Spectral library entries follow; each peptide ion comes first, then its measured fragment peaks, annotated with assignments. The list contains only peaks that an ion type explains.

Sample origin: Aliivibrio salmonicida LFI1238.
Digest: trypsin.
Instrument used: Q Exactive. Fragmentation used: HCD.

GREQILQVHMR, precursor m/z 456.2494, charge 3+
MZ 101.071 INT 46.8 immonium Q
MZ 102.055 INT 10.9 immonium E
MZ 110.072 INT 58.0 immonium H
MZ 112.087 INT 7.7 immonium R-NH3
MZ 158.092 INT 7.9 y1-NH3
MZ 175.119 INT 73.9 y1
MZ 197.103 INT 9.6 b2-NH3
MZ 200.139 INT 33.0 internal-QV-CO
MZ 214.129 INT 8.2 b2
MZ 222.113 INT 33.7 y3²⁺
MZ 228.134 INT 6.1 internal-QV
MZ 236.119 INT 11.1 b4²⁺
MZ 237.134 INT 11.5 internal-VH
MZ 242.150 INT 8.9 internal-QI
MZ 269.107 INT 8.2 internal-HM
MZ 271.646 INT 9.5 y4²⁺
MZ 292.661 INT 6.3 b5²⁺
MZ 306.159 INT 35.8 y2
MZ 327.161 INT 10.5 y5-NH3²⁺
MZ 343.173 INT 11.2 b3
MZ 426.192 INT 13.3 y3-NH3
MZ 443.216 INT 63.8 y3
MZ 471.231 INT 100.0 b4
MZ 542.287 INT 65.8 y4
MZ 556.320 INT 55.3 a5
MZ 567.287 INT 8.7 b5-NH3
MZ 584.315 INT 94.0 b5
MZ 653.318 INT 29.5 y5-NH3
MZ 669.405 INT 11.6 a6
MZ 670.345 INT 64.2 y5
MZ 697.398 INT 34.1 b6
MZ 783.429 INT 19.0 y6
MZ 825.457 INT 20.1 b7
Probability: 0.99

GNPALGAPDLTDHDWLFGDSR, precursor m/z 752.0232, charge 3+
MZ 155.045 INT 7.2 b2-NH3
MZ 157.133 INT 8.8 internal-AL-CO
MZ 158.092 INT 7.1 y1-NH3
MZ 159.092 INT 11.5 immonium W
MZ 169.097 INT 54.5 internal-PA
MZ 171.113 INT 11.8 internal-LG
MZ 172.072 INT 16.0 b2
MZ 175.119 INT 21.7 y1
MZ 185.129 INT 9.6 internal-AL
MZ 197.128 INT 11.9 internal-LT-H2O
MZ 213.087 INT 31.7 internal-PD
MZ 215.139 INT 6.9 internal-LT
MZ 226.119 INT 8.6 internal-GAP
MZ 242.150 INT 10.5 internal-ALG
MZ 252.098 INT 15.2 b3-NH3
MZ 262.151 INT 100.0 y2
MZ 269.124 INT 14.1 b3
MZ 282.181 INT 16.0 internal-PAL
MZ 312.169 INT 8.3 a4
MZ 323.135 INT 30.4 b4-NH3
MZ 326.171 INT 11.0 internal-PDL
MZ 339.203 INT 8.8 internal-PALG
MZ 340.162 INT 20.5 b4
MZ 410.240 INT 7.9 internal-PALGA
MZ 434.199 INT 12.0 y4
MZ 436.219 INT 18.8 b5-NH3
MZ 453.247 INT 7.1 b5
MZ 542.245 INT 9.5 internal-PDLTD
MZ 581.267 INT 21.5 y5
MZ 694.351 INT 14.8 y6
MZ 731.341 INT 12.6 y12²⁺
MZ 828.375 INT 6.8 y14-H2O²⁺
MZ 828.879 INT 8.6 b16-NH3²⁺
MZ 837.382 INT 43.3 y14²⁺
MZ 872.900 INT 6.9 y15²⁺
MZ 880.431 INT 28.0 y7
MZ 901.412 INT 28.2 y16²⁺
MZ 901.912 INT 37.2 y16²⁺ 13C
MZ 957.952 INT 25.6 y17²⁺
MZ 995.458 INT 18.4 y8
MZ 1132.514 INT 23.8 y9
MZ 1247.543 INT 14.1 y10
MZ 1348.594 INT 11.5 y11
MZ 1349.595 INT 13.0 y11 13C
MZ 1673.756 INT 7.4 y14
Probability: 0.99

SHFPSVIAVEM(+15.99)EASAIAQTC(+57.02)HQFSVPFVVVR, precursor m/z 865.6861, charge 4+
MZ 259.074 INT 29.9 internal-EM(+15.99)-H2O
MZ 274.187 INT 8.4 y2
MZ 277.085 INT 39.2 internal-EM(+15.99)
MZ 284.160 INT 9.3 internal-PSV
MZ 348.122 INT 9.4 internal-M(+15.99)EA
MZ 358.725 INT 9.2 y6²⁺
MZ 372.166 INT 63.3 b3
MZ 373.255 INT 21.4 y3
MZ 376.152 INT 8.8 internal-VEM(+15.99)
MZ 384.704 INT 8.5 b7²⁺
MZ 388.117 INT 16.5 internal-EM(+15.99)E-H2O
MZ 406.126 INT 11.6 internal-EM(+15.99)E
MZ 420.223 INT 13.3 b8²⁺
MZ 443.267 INT 9.1 y8-NH3²⁺
MZ 468.281 INT 8.8 internal-PSVIA
MZ 469.757 INT 10.3 b9²⁺
MZ 472.324 INT 12.1 y4
MZ 637.308 INT 16.4 b6-H2O
MZ 655.319 INT 29.7 b6
MZ 657.869 INT 9.3 y11²⁺
MZ 716.444 INT 100.0 y6
MZ 768.404 INT 44.3 b7
MZ 788.409 INT 11.6 y13²⁺
MZ 839.441 INT 57.4 b8
MZ 843.930 INT 16.7 y14-NH3²⁺
MZ 887.956 INT 30.2 y15²⁺
MZ 902.544 INT 30.9 y8
MZ 938.508 INT 34.9 b9
MZ 944.499 INT 23.8 y16²⁺
MZ 980.014 INT 14.4 y17²⁺
MZ 980.516 INT 29.5 y17²⁺ 13C
MZ 1023.534 INT 44.3 y18²⁺
MZ 1049.615 INT 35.6 y9
MZ 1059.052 INT 22.5 y19²⁺
MZ 1067.553 INT 16.1 b10
MZ 1177.675 INT 28.7 y10
MZ 1314.737 INT 21.3 y11
MZ 1474.760 INT 12.9 y12
MZ 1575.809 INT 11.5 y13
Probability: 0.99

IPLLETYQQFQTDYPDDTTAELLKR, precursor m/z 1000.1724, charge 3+
MZ 211.144 INT 29.4 b2
MZ 213.087 INT 9.5 internal-PD
MZ 215.139 INT 5.0 internal-LE-CO
MZ 230.113 INT 4.9 internal-QT
MZ 243.134 INT 4.7 internal-LE
MZ 257.124 INT 5.2 internal-QQ
MZ 276.134 INT 16.8 internal-QF
MZ 292.129 INT 5.3 internal-YQ
MZ 303.213 INT 4.8 y2
MZ 324.228 INT 21.8 b3
MZ 327.130 INT 5.0 internal-QTD-H2O
MZ 328.114 INT 12.4 internal-PDD
MZ 345.139 INT 6.9 internal-QTD
MZ 404.192 INT 5.3 internal-QQF
MZ 416.298 INT 6.7 y3
MZ 437.311 INT 5.5 b4
MZ 453.270 INT 17.8 internal-PLLE
MZ 523.796 INT 6.2 y9²⁺
MZ 529.382 INT 10.6 y4
MZ 554.318 INT 6.5 internal-PLLET
MZ 566.355 INT 9.1 b5
MZ 620.829 INT 4.7 y11-H2O²⁺
MZ 621.332 INT 5.9 y11-H2O²⁺ 13C
MZ 629.835 INT 41.4 y11²⁺
MZ 649.392 INT 5.2 b6-H2O
MZ 658.425 INT 9.4 y5
MZ 667.401 INT 7.2 b6
MZ 711.366 INT 9.1 y12²⁺
MZ 711.870 INT 9.9 y12²⁺ 13C
MZ 717.381 INT 6.1 internal-PLLETY
MZ 729.461 INT 8.9 y6
MZ 830.511 INT 6.5 y7
MZ 931.556 INT 19.5 y8
MZ 958.524 INT 10.5 b8
MZ 1046.584 INT 19.2 y9
MZ 1086.582 INT 18.2 b9
MZ 1161.612 INT 15.6 y10
MZ 1233.659 INT 6.9 b10
MZ 1240.655 INT 6.9 y11-H2O
MZ 1258.664 INT 100.0 y11
MZ 1421.727 INT 19.9 y12
MZ 1536.756 INT 11.3 y13
MZ 1637.802 INT 13.0 y14
Probability: 0.98